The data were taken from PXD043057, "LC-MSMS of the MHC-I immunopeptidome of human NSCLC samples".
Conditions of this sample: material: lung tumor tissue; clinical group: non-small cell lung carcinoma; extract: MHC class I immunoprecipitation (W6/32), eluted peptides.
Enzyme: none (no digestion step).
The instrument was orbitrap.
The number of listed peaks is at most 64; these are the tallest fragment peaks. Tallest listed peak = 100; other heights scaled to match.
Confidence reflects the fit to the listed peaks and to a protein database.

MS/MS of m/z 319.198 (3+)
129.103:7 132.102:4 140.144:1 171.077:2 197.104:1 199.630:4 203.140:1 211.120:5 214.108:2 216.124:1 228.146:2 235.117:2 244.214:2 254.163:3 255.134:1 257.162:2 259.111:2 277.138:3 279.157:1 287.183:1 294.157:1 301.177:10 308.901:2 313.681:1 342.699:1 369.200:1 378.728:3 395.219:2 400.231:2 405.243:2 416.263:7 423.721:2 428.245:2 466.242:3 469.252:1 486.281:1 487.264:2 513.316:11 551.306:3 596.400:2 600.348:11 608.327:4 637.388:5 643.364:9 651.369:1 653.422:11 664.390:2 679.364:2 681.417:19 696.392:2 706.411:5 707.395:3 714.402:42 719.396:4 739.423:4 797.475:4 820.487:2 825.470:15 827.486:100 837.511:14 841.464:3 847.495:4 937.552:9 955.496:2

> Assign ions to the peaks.
- 827.486: y8
- 513.316: y5
- 600.348: y6
- 416.263: y4
- 739.423: y7-17
- 132.102: y1
- 378.728: y7^2
- 257.162: y5^2
- 405.243: y8-18^2
- 203.140: y2

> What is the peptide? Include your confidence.
KARSPGRAL, probability 99%

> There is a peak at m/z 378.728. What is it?
m/z 378.728 is identified as y7^2, representing the last 7 residues (RSPGRAL), charge 2+.